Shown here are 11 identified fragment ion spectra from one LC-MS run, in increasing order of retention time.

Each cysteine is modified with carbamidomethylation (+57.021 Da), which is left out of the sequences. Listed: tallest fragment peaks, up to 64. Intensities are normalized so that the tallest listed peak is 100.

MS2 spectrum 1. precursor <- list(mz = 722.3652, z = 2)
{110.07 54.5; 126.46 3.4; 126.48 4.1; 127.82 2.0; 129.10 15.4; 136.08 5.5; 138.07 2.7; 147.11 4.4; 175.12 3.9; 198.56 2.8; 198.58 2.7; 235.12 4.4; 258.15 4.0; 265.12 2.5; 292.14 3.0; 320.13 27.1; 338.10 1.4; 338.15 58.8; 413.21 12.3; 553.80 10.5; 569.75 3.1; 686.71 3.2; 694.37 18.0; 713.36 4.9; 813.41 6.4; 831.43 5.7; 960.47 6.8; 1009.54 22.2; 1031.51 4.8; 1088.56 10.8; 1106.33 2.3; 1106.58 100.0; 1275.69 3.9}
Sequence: EAHPPVLTADHEK (90%)
Chemical formula: C63H98N18O21
Error: +0.3 ppm
Assigned peaks: 129.10 is y1-H2O | 147.11 is y1 | 235.12 is int HP | 258.15 is y2-H2O | 320.13 is b3-H2O | 338.15 is b3 | 413.21 is y3 | 553.80 is y10 2+ | 713.36 is parent-H2O 2+ | 813.41 is y7 | 1009.54 is y9 | 1031.51 is b10 | 1106.58 is y10

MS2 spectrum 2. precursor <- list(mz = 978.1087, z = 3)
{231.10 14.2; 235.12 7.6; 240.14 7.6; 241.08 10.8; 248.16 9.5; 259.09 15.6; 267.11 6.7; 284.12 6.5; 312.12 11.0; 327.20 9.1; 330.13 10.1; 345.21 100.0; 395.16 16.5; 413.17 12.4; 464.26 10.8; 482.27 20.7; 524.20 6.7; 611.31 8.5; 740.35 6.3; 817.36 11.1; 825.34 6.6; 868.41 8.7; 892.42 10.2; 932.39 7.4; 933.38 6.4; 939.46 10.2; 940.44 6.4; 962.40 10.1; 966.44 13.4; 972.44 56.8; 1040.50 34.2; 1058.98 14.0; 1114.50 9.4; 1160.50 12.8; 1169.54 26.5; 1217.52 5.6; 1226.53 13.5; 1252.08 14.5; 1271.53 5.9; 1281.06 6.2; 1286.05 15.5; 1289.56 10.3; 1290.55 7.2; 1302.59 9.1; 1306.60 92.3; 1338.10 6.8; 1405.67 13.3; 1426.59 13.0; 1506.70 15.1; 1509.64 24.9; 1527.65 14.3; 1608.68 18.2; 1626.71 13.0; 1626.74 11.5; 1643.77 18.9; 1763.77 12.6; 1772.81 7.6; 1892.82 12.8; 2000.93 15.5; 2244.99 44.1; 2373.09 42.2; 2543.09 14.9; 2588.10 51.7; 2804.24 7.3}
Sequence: EEATEKEDVEEHTVHETAQEEHPTK (99%)
Chemical formula: C121H186N34O51
Error: +1.2 ppm
Assigned peaks: 231.10 is a2 | 235.12 is int HP | 241.08 is b2-H2O | 248.16 is y2 | 259.09 is b2 | 267.11 is int EH | 312.12 is b3-H2O | 327.20 is y3-H2O | 330.13 is b3 | 345.21 is y3 | 413.17 is b4-H2O | 464.26 is y4-H2O | 482.27 is y4 | 611.31 is y5 | 740.35 is y6 | 817.36 is b7 | 868.41 is y7 | 932.39 is b8 | 939.46 is y8 | 972.44 is parent-NH3 3+ | 1040.50 is y9 | 1114.50 is y19-NH3 2+ | 1160.50 is b10 | 1169.54 is y10 | 1217.52 is b21-NH3 2+ | 1271.53 is b11-H2O | 1286.05 is b22-NH3 2+ | 1289.56 is b11 | 1306.60 is y11 | 1405.67 is y12 | 1426.59 is b12 | 1506.70 is y13 | 1509.64 is b13-H2O | 1527.65 is b13 | 1608.68 is b14-H2O | 1626.71 is b14 | 1626.74 is y14-NH3 | 1643.77 is y14 | 1763.77 is b15 | 1772.81 is y15 | 1892.82 is b16 | 2000.93 is y17 | 2244.99 is y19 | 2373.09 is y20 | 2588.10 is b22

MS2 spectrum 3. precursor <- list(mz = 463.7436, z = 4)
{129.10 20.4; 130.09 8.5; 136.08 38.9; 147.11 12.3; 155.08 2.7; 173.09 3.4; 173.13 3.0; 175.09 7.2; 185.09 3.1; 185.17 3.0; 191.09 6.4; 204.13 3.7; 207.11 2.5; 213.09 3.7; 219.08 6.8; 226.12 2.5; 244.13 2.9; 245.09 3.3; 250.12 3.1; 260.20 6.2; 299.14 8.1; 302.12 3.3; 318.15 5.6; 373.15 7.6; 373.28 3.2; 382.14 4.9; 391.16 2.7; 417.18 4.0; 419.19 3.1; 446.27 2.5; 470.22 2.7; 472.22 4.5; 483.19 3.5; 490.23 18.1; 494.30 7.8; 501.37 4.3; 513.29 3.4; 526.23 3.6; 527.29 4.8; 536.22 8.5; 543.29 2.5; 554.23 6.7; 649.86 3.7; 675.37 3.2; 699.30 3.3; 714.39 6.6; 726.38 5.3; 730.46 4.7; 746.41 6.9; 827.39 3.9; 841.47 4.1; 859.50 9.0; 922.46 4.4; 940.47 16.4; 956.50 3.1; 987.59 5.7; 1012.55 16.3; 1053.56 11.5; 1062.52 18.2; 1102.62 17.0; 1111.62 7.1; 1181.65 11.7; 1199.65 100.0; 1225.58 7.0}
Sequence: M(ox)AYTAVPDKENDKLIK (99%)
Chemical formula: C81H134N20O27S
Error: +0.3 ppm
Assigned peaks: 130.09 is y1-NH3 | 136.08 is immonium Y | 147.11 is y1 | 155.08 is b2-CH4SO | 173.09 is int TA | 185.09 is int PD-CO | 191.09 is a2 | 213.09 is int PD | 219.08 is b2 | 244.13 is int DK | 260.20 is y2 | 318.15 is b3-CH4SO | 373.28 is y3 | 382.14 is b3 | 419.19 is b4-CH4SO | 470.22 is int PDKE | 483.19 is b4 | 490.23 is b5-CH4SO | 494.30 is y8 2+ | 501.37 is y4 | 526.23 is a5 | 536.22 is b5-H2O | 543.29 is y9-NH3 2+ | 554.23 is b5 | 649.86 is y11 2+ | 699.30 is int PDKEND | 730.46 is y6 | 841.47 is y7-H2O | 859.50 is y7 | 987.59 is y8 | 1102.62 is y9 | 1181.65 is y10-H2O | 1199.65 is y10

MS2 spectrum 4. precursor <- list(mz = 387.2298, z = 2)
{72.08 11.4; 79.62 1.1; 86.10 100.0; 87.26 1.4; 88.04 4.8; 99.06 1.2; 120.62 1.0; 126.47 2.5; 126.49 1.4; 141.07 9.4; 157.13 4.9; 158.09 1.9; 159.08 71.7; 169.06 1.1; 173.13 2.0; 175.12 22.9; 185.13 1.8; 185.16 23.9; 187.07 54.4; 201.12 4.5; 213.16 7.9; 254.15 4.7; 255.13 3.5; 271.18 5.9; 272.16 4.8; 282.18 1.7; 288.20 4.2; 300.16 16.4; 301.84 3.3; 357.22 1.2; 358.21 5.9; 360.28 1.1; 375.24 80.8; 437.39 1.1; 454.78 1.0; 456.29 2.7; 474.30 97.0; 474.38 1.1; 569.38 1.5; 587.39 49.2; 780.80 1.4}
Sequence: DALVSLR (99%)
Chemical formula: C33H60N10O11
Error: +1.0 ppm
Assigned peaks: 72.08 is immonium V | 86.10 is immonium L/I | 88.04 is a1 | 157.13 is int AL-CO | 158.09 is y1-NH3 | 159.08 is a2 | 169.06 is b2-H2O | 173.13 is int SL-CO | 175.12 is y1 | 185.13 is int AL | 185.16 is int LV-CO | 187.07 is b2 | 201.12 is int SL | 213.16 is int LV | 271.18 is y2-NH3 | 272.16 is a3 | 288.20 is y2 | 300.16 is b3 | 357.22 is y3-H2O | 358.21 is y3-NH3 | 375.24 is y3 | 456.29 is y4-H2O | 474.30 is y4 | 587.39 is y5

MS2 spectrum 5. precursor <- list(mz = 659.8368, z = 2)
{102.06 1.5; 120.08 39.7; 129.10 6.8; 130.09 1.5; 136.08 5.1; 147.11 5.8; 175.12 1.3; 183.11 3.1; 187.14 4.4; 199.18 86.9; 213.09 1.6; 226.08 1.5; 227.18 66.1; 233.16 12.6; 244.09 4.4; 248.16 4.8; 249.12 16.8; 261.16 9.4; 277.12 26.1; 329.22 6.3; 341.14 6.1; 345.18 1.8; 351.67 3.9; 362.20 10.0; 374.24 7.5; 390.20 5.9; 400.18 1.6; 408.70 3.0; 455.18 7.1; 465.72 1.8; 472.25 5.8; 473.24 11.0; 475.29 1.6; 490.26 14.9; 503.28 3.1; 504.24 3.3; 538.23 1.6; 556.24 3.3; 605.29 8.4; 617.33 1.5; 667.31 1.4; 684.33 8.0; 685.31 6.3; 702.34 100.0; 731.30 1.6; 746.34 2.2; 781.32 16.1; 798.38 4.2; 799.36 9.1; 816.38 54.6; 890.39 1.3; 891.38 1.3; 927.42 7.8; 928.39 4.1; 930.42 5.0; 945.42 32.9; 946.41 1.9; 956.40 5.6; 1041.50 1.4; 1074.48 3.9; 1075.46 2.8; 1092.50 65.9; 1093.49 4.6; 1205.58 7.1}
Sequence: ILFENPDQNTK (99%)
Chemical formula: C58H91N15O20
Error: +1.9 ppm
Assigned peaks: 102.06 is immonium E | 120.08 is immonium F | 129.10 is y1-H2O | 130.09 is y1-NH3 | 147.11 is y1 | 199.18 is a2 | 213.09 is int PD | 226.08 is int EN-H2O | 227.18 is b2 | 233.16 is int LF-CO | 244.09 is int EN | 248.16 is y2 | 249.12 is int FE-CO | 261.16 is int LF | 277.12 is int FE | 341.14 is int ENP | 345.18 is y3-NH3 | 351.67 is y6 2+ | 362.20 is y3 | 374.24 is b3 | 390.20 is int LFE | 400.18 is y7-NH3 2+ | 408.70 is y7 2+ | 455.18 is int NPDQ | 472.25 is y4-H2O | 473.24 is y4-NH3 | 475.29 is a4 | 490.26 is y4 | 503.28 is b4 | 504.24 is int LFEN | 538.23 is y9-NH3 2+ | 556.24 is int PDQNT | 605.29 is y5 | 617.33 is b5 | 684.33 is y6-H2O | 685.31 is y6-NH3 | 702.34 is y6 | 798.38 is y7-H2O | 799.36 is y7-NH3 | 816.38 is y7 | 927.42 is y8-H2O | 928.39 is y8-NH3 | 945.42 is y8 | 1074.48 is y9-H2O | 1075.46 is y9-NH3 | 1092.50 is y9 | 1205.58 is y10

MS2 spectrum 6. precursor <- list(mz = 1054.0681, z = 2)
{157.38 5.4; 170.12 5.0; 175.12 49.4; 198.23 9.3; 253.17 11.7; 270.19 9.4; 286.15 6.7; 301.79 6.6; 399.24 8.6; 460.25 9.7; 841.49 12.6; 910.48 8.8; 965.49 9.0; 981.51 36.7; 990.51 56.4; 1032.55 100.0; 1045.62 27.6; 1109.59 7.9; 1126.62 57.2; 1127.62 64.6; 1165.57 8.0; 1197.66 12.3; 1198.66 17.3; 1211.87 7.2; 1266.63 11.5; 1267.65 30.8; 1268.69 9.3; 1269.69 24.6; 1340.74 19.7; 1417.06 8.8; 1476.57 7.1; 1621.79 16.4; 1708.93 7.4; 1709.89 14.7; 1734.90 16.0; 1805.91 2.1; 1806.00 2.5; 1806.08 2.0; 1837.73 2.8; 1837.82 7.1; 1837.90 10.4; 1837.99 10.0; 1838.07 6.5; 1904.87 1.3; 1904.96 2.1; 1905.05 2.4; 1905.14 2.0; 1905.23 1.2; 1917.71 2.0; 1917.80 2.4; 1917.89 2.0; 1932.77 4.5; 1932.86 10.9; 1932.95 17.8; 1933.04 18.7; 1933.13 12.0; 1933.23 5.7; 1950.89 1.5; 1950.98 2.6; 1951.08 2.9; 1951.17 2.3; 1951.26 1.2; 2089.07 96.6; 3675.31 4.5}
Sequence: LREGPGSAAAAPSTPASVIAQR (90%)
Chemical formula: C89H151N29O30
Error: +1.7 ppm
Assigned peaks: 175.12 is y1 | 253.17 is b2-NH3 | 270.19 is b2 | 286.15 is y2-NH3 | 399.24 is b3 | 841.49 is y8 | 910.48 is b10 | 981.51 is b11 | 1109.59 is y11-NH3 | 1126.62 is y11 | 1127.62 is y11 13C | 1197.66 is y12 | 1198.66 is y12 13C | 1266.63 is b14 | 1268.69 is y13 | 1708.93 is y19 | 1933.04 is b21

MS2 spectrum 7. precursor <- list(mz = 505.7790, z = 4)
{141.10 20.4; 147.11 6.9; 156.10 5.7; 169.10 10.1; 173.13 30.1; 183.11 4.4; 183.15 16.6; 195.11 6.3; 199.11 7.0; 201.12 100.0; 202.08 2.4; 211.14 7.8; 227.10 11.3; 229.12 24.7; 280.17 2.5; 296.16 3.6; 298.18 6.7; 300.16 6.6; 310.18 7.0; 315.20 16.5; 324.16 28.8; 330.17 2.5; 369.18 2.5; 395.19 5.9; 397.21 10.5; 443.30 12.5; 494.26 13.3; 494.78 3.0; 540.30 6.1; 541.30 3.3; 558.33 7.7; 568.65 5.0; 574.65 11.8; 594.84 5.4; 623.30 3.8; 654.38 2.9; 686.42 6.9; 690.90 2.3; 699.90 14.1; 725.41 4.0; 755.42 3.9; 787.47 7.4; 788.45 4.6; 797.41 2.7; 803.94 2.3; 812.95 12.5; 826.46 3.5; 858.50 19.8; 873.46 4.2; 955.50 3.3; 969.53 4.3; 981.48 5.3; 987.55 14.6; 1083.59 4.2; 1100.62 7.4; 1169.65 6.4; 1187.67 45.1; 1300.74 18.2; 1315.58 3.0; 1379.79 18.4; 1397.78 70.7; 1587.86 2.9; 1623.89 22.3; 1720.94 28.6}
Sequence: DIAPPEPLSLEATKDKPAK (99%)
Chemical formula: C90H150N22O30
Error: -1.0 ppm
Assigned peaks: 147.11 is y1 | 169.10 is int AP | 183.15 is int PL-CO | 195.11 is int PP | 199.11 is int PE-CO | 201.12 is a2 | 211.14 is int PL | 227.10 is int PE | 229.12 is b2 | 298.18 is y3-NH3 | 300.16 is b3 | 315.20 is y3 | 324.16 is int PPE | 330.17 is int SLE | 395.19 is int APPE | 397.21 is b4 | 443.30 is y4 | 494.26 is b5 | 540.30 is int PLSLE | 541.30 is y5-NH3 | 558.33 is y5 | 623.30 is b6 | 686.42 is y6 | 690.90 is y13-NH3 2+ | 755.42 is y14-NH3 2+ | 787.47 is y7 | 803.94 is y15-NH3 2+ | 858.50 is y8 | 969.53 is y9-H2O | 987.55 is y9 | 1083.59 is y10-NH3 | 1100.62 is y10 | 1169.65 is y11-H2O | 1187.67 is y11 | 1300.74 is y12 | 1379.79 is y13-H2O | 1397.78 is y13 | 1623.89 is y15 | 1720.94 is y16

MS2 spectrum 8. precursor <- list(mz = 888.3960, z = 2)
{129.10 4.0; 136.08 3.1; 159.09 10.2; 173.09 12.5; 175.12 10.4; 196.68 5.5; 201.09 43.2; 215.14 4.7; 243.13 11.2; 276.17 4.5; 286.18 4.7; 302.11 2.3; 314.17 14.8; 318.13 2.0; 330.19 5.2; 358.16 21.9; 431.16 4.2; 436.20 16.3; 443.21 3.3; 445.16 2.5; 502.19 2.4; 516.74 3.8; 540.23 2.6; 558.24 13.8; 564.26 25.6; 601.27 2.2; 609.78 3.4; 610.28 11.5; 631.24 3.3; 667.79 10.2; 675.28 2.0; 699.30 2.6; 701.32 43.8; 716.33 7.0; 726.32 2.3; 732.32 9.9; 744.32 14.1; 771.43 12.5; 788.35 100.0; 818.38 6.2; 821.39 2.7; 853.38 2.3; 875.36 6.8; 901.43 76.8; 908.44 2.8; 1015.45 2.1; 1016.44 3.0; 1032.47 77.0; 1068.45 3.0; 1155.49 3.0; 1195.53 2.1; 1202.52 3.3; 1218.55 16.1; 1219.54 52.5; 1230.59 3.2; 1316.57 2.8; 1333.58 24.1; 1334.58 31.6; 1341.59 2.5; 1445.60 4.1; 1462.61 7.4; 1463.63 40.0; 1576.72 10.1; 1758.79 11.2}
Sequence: AEIEDWMLSHQCTR (99%)
Chemical formula: C74H114N22O25S2
Error: +0.4 ppm
Assigned peaks: 159.09 is immonium W | 173.09 is a2 | 175.12 is y1 | 201.09 is b2 | 215.14 is int EI-CO | 243.13 is int EI | 276.17 is y2 | 286.18 is a3 | 302.11 is int DW | 314.17 is b3 | 318.13 is int WM | 358.16 is int IED | 431.16 is int EDW | 436.20 is y3 | 443.21 is b4 | 516.74 is y8 2+ | 540.23 is b5-H2O | 558.24 is b5 | 564.26 is y4 | 601.27 is y9-NH3 2+ | 609.78 is y9 2+ | 701.32 is y5 | 716.33 is a6 | 726.32 is b6-H2O | 744.32 is b6 | 788.35 is y6 | 875.36 is b7 | 901.43 is y7 | 1015.45 is y8-NH3 | 1032.47 is y8 | 1218.55 is y9 | 1333.58 is y10 | 1334.58 is y10 13C | 1445.60 is y11-NH3 | 1462.61 is y11

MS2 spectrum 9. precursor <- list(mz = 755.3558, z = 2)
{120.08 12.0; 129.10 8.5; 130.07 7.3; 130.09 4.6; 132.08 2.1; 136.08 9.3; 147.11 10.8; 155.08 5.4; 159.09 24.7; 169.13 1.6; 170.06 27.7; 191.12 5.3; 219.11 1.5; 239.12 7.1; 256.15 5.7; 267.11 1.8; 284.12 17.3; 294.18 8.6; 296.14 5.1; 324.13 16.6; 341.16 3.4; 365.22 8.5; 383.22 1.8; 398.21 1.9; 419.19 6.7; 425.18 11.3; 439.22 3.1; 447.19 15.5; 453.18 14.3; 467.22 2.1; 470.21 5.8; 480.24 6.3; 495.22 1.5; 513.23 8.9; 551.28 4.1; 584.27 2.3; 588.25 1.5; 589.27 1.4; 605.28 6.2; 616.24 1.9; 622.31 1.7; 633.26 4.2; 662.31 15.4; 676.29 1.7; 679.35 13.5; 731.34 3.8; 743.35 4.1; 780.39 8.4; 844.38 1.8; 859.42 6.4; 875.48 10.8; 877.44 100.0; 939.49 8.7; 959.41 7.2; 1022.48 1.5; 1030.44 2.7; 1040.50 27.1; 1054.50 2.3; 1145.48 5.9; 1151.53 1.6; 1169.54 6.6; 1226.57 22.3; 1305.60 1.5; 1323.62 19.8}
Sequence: WPGEYPTGAADAFK (99%)
Chemical formula: C71H96N16O21
Error: +2.3 ppm
Assigned peaks: 129.10 is y1-H2O | 130.09 is y1-NH3 | 136.08 is immonium Y | 147.11 is y1 | 155.08 is int PG | 159.09 is immonium W | 191.12 is int AF-CO | 219.11 is int AF | 256.15 is a2 | 284.12 is int PGE | 294.18 is y2 | 341.16 is b3 | 365.22 is y3 | 398.21 is int PTGAA | 419.19 is int YPTG | 439.22 is y9 2+ | 447.19 is int PGEY | 470.21 is b4 | 480.24 is y4 | 513.23 is int PTGAAD | 551.28 is y5 | 605.28 is y12-NH3 2+ | 622.31 is y6 | 633.26 is b5 | 662.31 is y13 2+ | 679.35 is y7 | 780.39 is y8 | 859.42 is y9-H2O | 877.44 is y9 | 959.41 is b9 | 1022.48 is y10-H2O | 1040.50 is y10 | 1145.48 is b11 | 1151.53 is y11-H2O | 1169.54 is y11 | 1226.57 is y12 | 1305.60 is y13-H2O | 1323.62 is y13

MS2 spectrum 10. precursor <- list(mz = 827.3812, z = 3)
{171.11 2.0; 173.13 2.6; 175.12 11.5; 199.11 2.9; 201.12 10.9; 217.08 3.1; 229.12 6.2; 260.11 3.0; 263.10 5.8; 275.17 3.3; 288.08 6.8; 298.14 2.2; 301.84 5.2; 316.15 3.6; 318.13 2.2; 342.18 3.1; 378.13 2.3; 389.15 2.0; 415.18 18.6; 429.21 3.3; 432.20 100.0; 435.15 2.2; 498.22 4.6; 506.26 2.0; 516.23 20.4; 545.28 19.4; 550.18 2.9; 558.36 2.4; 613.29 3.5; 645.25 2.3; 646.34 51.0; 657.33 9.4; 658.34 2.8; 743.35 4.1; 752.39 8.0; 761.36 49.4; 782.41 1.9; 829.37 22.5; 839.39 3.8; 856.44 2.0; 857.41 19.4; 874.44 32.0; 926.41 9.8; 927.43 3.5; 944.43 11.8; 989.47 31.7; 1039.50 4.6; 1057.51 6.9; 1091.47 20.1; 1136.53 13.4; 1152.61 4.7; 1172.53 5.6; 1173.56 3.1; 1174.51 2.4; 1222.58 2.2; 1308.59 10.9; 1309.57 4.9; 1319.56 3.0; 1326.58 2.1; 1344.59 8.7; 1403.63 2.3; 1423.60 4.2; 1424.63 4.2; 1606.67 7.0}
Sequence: TPTDTPPFSLDGDFDLDTLPCR (99%)
Chemical formula: C108H162N26O39S
Error: +0.2 ppm
Assigned peaks: 171.11 is a2 | 173.13 is int SL-CO | 175.12 is y1 | 199.11 is b2 | 201.12 is int SL | 217.08 is int TD | 229.12 is int LD | 263.10 is int DF | 288.08 is int DGD | 318.13 is y2-NH3 | 415.18 is b4 | 429.21 is y7-NH3 2+ | 432.20 is y3 | 435.15 is int DGDF | 498.22 is b5-H2O | 516.23 is b5 | 545.28 is y4 | 613.29 is b6 | 646.34 is y5 | 657.33 is int PPFSLD | 743.35 is y6-H2O | 761.36 is y6 | 839.39 is b8-H2O | 856.44 is y7-H2O | 857.41 is b8 | 874.44 is y7 | 926.41 is b9-H2O | 944.43 is b9 | 989.47 is y8 | 1039.50 is b10-H2O | 1057.51 is b10 | 1136.53 is y9 | 1172.53 is b11 | 1308.59 is y11 | 1326.58 is b13-H2O | 1344.59 is b13 | 1423.60 is y12 | 1606.67 is b15

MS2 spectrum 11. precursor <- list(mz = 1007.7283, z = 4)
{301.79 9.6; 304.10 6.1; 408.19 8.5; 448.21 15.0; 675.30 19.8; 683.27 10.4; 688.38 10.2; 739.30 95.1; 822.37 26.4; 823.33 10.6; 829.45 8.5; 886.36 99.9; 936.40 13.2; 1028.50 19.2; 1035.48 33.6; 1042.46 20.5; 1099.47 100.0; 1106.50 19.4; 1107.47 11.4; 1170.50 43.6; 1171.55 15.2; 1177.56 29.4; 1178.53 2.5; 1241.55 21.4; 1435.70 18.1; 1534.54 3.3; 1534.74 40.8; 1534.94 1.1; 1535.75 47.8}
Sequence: LGFQNKPDQPFYVPYNTM(ox)TDLSTLAAGGVFGSM(ox)GSER (90%)
Chemical formula: C178H267N45O58S2
Error: +1.8 ppm
Assigned peaks: 448.21 is y4 | 675.30 is y7-CH4SO | 688.38 is b6 | 739.30 is y7 | 822.37 is y8-CH4SO | 886.36 is y8 | 1028.50 is b9 | 1035.48 is y11-CH4SO | 1042.46 is y10 | 1099.47 is y11 | 1170.50 is y12 | 1178.53 is b20-NH3 2+ | 1241.55 is y13 | 1435.70 is b12 | 1534.74 is b13 | 1535.75 is b13 13C

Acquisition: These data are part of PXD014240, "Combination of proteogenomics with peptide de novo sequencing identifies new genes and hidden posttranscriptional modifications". The sample is from Sordaria macrospora. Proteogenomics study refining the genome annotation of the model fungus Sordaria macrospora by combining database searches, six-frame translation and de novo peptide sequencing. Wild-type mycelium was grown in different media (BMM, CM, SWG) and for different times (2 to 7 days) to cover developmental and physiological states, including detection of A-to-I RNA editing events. Sample details: strain: R19027 (wild type); genotype: wild type; genome: PRJNA391581; material: mycelium; time: 7 days; medium: BMM liquid medium; method: trypsin digestion, pH 8. Protease: trypsin.